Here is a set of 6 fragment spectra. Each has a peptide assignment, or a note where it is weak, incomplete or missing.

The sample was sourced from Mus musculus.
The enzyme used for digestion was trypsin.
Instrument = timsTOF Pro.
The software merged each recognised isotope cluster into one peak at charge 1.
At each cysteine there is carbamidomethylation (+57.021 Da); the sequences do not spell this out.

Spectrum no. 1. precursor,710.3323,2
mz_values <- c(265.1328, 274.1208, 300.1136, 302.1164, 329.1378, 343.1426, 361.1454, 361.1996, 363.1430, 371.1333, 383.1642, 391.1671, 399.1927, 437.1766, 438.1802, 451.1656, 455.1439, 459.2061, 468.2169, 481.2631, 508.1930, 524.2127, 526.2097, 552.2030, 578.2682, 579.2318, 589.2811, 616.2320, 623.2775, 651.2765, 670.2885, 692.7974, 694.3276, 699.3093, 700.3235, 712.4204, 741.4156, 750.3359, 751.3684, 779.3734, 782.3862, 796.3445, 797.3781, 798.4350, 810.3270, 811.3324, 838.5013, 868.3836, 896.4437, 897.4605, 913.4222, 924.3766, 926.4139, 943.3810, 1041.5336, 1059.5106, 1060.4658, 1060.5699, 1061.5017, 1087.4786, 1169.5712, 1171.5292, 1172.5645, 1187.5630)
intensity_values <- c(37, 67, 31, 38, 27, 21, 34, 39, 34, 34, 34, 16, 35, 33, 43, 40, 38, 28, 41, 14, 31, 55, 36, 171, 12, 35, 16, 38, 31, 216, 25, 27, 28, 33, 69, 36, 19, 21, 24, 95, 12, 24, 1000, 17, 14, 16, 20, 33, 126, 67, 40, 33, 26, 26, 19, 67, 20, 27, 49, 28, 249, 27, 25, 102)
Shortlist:
1) TMQYVPN(+0.98)SHDVK [0.65]
Labelled peaks:
b3-H2O: 343.14
y7^2: 399.19
int(PN(+0.98)SH): 437.18
b4: 524.21
int(PN(+0.98)SHD): 552.20
b10-NH3^2: 579.23
b5: 623.28
y6: 700.32
y7-H2O: 779.37
y7: 797.38
y8: 896.44
y9: 1059.51
y10-H2O: 1169.57
y10: 1187.56

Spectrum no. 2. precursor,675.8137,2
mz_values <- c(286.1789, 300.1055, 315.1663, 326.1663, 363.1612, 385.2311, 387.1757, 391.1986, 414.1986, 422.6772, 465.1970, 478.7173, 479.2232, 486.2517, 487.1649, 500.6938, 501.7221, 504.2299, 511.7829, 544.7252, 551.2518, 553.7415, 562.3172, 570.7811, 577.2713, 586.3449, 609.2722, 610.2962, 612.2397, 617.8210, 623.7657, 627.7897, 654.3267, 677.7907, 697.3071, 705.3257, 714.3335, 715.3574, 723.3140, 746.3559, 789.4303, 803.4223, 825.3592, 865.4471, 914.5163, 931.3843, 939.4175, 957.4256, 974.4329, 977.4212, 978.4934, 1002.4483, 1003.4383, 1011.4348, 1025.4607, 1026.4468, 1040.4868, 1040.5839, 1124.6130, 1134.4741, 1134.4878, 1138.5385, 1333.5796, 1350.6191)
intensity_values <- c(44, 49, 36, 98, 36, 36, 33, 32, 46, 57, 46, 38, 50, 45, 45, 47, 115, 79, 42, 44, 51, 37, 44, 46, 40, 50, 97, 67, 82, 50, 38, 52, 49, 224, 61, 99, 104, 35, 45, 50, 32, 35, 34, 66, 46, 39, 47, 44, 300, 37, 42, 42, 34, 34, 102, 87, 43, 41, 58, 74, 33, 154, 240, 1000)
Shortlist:
1) PDLSSHNNHMAK [0.70]
Labelled peaks:
b3: 326.17
y4: 486.25
b9^2: 501.72
y9-H2O^2: 504.23
y6-NH3: 697.31
y6: 714.33
b9: 1002.45
y9: 1025.46
y10: 1138.54
p: 1350.62

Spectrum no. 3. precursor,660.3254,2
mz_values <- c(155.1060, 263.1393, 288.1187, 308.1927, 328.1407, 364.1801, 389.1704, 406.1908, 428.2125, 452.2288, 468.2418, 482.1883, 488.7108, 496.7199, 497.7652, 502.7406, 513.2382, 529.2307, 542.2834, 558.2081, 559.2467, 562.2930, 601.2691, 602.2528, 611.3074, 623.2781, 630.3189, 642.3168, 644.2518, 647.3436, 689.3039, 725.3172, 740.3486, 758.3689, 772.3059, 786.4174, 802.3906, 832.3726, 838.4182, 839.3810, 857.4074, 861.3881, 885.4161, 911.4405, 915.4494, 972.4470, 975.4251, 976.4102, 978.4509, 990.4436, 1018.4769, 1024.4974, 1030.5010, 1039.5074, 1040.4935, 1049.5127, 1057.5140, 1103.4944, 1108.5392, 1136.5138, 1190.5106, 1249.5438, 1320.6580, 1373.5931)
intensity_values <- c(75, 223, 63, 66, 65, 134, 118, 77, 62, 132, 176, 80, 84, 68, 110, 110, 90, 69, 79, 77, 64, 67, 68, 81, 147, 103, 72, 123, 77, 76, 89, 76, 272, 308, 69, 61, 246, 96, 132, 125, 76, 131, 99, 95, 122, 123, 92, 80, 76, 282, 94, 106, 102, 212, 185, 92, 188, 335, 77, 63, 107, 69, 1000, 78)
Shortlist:
1) QKVEGSEPTTPF [0.80]
Labelled peaks:
y2: 263.14
y3: 364.18
b8^2: 428.21
b4-NH3: 468.24
b5: 542.28
y5: 562.29
b6-H2O: 611.31
b7-H2O: 740.35
b7: 758.37
b10-H2O: 1039.51
b10-NH3: 1040.49
b10: 1057.51

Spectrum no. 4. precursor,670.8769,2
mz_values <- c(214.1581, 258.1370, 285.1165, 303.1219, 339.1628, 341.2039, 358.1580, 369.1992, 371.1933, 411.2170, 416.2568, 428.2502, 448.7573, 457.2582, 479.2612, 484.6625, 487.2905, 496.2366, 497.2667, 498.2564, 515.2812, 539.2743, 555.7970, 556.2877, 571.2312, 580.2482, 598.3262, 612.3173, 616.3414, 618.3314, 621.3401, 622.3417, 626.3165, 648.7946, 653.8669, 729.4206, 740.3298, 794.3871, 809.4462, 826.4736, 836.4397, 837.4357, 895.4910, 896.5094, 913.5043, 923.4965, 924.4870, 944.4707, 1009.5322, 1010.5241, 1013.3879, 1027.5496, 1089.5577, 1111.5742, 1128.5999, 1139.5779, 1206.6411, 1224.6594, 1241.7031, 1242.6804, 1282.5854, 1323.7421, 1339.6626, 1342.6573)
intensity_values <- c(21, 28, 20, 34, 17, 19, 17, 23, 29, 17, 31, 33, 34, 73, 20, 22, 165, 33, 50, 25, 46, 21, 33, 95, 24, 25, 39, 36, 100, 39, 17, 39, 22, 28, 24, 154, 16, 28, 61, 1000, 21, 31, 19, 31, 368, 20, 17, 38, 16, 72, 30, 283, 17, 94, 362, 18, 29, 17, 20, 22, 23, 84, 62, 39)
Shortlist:
1) VLTNSPLEAQLR [0.99]
PTMs: none; Formula: C58H101N17O19; Calculated mass: 1339.7460 Da; Organism: Mus musculus
Labelled peaks:
b4-NH3: 411.22
y3: 416.26
b4: 428.25
y8^2: 457.26
y4: 487.29
b5-H2O: 497.27
b5-NH3: 498.26
b5: 515.28
y10-H2O^2: 555.80
y10-NH3^2: 556.29
y5-H2O: 598.33
y5: 616.34
y11^2: 621.34
y6: 729.42
y7-NH3: 809.45
y7: 826.47
b8-H2O: 836.44
b8-NH3: 837.44
y8-H2O: 895.49
y8: 913.50
y9-H2O: 1009.53
y9-NH3: 1010.52
y9: 1027.55
y10-NH3: 1111.57
y10: 1128.60
y11-NH3: 1224.66
y11: 1241.70

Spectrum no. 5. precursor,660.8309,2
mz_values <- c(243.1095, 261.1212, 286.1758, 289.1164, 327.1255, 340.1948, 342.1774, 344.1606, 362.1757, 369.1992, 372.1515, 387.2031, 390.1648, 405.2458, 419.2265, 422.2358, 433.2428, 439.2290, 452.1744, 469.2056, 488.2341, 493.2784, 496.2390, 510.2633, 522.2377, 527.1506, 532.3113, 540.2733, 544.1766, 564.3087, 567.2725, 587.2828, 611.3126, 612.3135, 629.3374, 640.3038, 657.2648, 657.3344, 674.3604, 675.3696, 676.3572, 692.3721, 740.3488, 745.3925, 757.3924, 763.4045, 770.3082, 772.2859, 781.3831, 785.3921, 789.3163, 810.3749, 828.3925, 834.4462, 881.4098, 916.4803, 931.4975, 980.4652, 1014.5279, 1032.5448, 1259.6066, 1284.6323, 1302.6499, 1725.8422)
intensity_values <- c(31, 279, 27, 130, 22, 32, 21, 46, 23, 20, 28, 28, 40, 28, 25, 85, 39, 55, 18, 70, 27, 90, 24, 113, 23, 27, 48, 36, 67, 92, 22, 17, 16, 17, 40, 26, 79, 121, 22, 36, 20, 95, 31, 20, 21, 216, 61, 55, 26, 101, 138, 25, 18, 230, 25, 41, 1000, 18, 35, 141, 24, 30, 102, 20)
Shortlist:
1) (+26.02)-DFTPAAQAAFQK [0.85]
PTMs: an acetaldehyde adduct on the N-terminus; Calculated mass: 1319.6510 Da
Labelled peaks:
a2: 261.12
b2: 289.12
int(AAQA): 342.18
a3: 362.18
b3-H2O: 372.15
b3: 390.16
y3: 422.24
int(PAAQA): 439.23
b4-H2O: 469.21
y4: 493.28
int(PAAQAA): 510.26
y5: 564.31
y6: 692.37
y7: 763.40
b8-H2O: 810.37
b8: 828.39
y8: 834.45
b9-H2O: 881.41
y9: 931.50
y10-H2O: 1014.53
y10: 1032.54

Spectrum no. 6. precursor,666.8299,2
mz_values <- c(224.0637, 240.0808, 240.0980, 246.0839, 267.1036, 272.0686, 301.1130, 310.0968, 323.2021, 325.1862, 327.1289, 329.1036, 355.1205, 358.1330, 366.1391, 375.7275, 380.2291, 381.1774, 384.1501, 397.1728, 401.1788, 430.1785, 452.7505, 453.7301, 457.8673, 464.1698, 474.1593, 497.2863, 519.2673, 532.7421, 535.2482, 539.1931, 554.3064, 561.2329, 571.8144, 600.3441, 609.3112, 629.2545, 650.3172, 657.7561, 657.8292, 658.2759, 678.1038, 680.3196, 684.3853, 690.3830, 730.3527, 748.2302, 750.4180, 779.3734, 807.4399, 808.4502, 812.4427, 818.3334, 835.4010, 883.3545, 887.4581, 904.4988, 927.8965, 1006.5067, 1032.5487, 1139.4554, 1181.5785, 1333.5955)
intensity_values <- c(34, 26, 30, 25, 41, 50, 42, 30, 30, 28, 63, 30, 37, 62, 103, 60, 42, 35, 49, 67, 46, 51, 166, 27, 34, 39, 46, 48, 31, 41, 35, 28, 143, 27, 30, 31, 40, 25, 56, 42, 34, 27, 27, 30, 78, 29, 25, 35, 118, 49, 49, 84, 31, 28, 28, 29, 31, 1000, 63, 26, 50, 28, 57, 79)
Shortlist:
1) GDQGAPGPVGPAGPR [0.90]
PTMs: none; Formula: C56H89N19O19; Calculated mass: 1331.6582 Da; Organism: Mus musculus
Labelled peaks:
b3: 301.11
int(VGPA): 325.19
b4: 358.13
y10^2: 452.75
y5: 497.29
y6: 554.31
p-H2O^2: 657.83
y8: 750.42
b9: 779.37
y9: 807.44
y10-NH3: 887.46
y10: 904.50
y12: 1032.55